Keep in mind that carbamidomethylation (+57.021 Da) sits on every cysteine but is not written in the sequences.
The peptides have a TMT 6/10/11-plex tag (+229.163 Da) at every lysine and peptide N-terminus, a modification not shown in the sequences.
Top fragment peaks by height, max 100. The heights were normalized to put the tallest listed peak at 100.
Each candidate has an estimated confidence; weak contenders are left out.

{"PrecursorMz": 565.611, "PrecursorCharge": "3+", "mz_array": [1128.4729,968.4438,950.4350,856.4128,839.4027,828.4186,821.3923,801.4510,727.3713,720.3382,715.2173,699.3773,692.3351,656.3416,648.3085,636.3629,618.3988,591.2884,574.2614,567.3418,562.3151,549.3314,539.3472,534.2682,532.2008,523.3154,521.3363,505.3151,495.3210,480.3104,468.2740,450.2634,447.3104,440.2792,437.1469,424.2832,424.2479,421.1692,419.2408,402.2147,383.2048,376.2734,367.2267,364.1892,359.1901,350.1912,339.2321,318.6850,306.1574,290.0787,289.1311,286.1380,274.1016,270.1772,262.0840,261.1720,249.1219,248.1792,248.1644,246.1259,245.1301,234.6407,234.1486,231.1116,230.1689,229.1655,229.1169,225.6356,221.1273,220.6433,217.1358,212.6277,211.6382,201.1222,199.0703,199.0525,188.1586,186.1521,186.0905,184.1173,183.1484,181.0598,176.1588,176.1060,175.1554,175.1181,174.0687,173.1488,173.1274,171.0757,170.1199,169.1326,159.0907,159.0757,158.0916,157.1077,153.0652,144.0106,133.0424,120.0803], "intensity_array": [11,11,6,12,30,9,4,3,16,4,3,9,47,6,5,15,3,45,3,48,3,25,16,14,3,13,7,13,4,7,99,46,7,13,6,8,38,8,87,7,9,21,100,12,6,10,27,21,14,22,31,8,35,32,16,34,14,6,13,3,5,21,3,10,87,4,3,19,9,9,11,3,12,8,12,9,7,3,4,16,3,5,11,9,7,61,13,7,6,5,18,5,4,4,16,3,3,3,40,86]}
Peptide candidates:
#1 HTVCEFTGDIMR [99%]
Chemical formula: C69[13C]4H116N19[15N]O22S2
Intensity explained: 73%
Backbone bonds with an ion: 11 of 11
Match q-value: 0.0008
Identified fragments: 120.08 -> imm F, 133.04 -> imm C(cam), 157.11 -> y1-18, 158.09 -> y1-17, 159.08 -> int. TG, 173.13 -> int. TV-28, 175.12 -> y1, 184.12 -> b1^2+, 201.12 -> int. TV, 217.14 -> int. IM-28, 221.13 -> int. FT-28, 225.64 -> b2-18^2+, 229.12 -> int. DI, 230.17 -> intact tag, 231.11 -> int. FT-18, 234.64 -> b2^2+, 245.13 -> int. IM, 249.12 -> int. FT, 262.08 -> int. CE-28, 274.10 -> int. TGD, 286.14 -> int. GDI, 289.13 -> y2-17, 290.08 -> int. CE, 306.16 -> y2, 339.23 -> a1, 364.19 -> b4^2+, 367.23 -> b1, 402.21 -> y3-17, 419.24 -> y3, 421.17 -> int. FTGD, 437.15 -> int. CEF, 440.28 -> a2, 450.26 -> b2-18, 468.27 -> b2, 534.27 -> y4, 539.35 -> a3, 549.33 -> b3-18, 567.34 -> b3, 574.26 -> y5-17, 591.29 -> y5, 692.34 -> y6, 699.38 -> a4, 727.37 -> b4, 821.39 -> y7-18, 828.42 -> a5, 839.40 -> y7, 856.41 -> b5, 950.44 -> y8-18, 968.44 -> y8, 1128.47 -> y9

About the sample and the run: The digesting enzyme was trypsin. Instrument for these spectra: Q Exactive HF. Note that fragments of known charge are reported as if singly charged.